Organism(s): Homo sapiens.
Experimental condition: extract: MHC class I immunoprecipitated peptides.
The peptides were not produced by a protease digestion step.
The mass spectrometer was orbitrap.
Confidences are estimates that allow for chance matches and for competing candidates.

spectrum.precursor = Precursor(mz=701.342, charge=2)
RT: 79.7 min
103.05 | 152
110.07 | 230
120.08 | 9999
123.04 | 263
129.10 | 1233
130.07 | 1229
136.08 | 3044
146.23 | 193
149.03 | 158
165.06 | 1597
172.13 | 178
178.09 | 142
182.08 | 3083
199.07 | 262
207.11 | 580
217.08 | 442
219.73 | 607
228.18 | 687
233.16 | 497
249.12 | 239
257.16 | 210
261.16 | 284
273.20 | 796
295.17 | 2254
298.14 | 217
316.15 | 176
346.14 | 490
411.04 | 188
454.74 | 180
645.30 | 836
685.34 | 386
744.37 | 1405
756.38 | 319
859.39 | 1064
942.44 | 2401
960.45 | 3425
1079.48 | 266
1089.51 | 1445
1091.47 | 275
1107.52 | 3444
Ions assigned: 120.08 is Imm-F, 1107.52 is b9, 960.45 is b8, 182.08 is y1, 136.08 is Imm-Y, 942.44 is b8-18, 295.17 is y2, 1089.51 is b9-18, 744.37 is b6, 859.39 is b7, 645.30 is b5, 233.16 is internal-FL-28, 217.08 is internal-DT, 261.16 is internal-FL, 199.07 is internal-DT-18, 249.12 is internal-TF, 298.14 is internal-VDT-18, 257.16 is b2, 316.15 is internal-VDT
Leading candidate: KQQEMVDTFLY
Match probability: 0.99
PTMs: none; Formula: C63H96N14O20S; From protein: Tetratricopeptide repeat protein 8 (TTC8, Q8TAM2); Residues: 279-289; Taxon: Homo sapiens; Neutral mass: 1400.669 Da; Stretches of unproven order: K1-Q2, Q3-M5